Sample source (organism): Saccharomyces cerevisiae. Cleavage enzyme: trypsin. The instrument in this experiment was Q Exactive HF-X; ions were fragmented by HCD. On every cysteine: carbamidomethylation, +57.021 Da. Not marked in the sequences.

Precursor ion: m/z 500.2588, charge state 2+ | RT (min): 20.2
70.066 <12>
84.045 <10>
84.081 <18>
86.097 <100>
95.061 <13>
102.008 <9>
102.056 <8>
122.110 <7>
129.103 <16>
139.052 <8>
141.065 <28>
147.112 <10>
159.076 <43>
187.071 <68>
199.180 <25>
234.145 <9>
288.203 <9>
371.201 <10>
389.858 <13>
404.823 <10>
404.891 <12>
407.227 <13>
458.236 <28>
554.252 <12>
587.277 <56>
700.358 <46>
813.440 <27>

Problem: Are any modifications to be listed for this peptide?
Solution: The answer is no.

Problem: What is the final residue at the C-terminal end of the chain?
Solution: Lysine [K].

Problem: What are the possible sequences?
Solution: GELIESHSK - 99%

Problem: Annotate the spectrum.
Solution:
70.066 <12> ?
84.045 <10> imm(E-18)
84.081 <18> imm(K-17)
86.097 <100> imm(L/I)
95.061 <13> ?
102.008 <9> ?
102.056 <8> imm(E)
122.110 <7> ?
129.103 <16> y1-18
139.052 <8> ?
141.065 <28> ?
147.112 <10> y1
159.076 <43> a2
187.071 <68> b2
199.180 <25> ?
234.145 <9> y2
288.203 <9> ?
371.201 <10> y3
389.858 <13> ?
404.823 <10> ?
404.891 <12> ?
407.227 <13> y7^2+
458.236 <28> y4
554.252 <12> ?
587.277 <56> y5
700.358 <46> y6
813.440 <27> y7

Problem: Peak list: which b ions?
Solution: b2.

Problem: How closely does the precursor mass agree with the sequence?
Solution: Referenced to the computed m/z of 500.2589, the error is -0.2 ppm.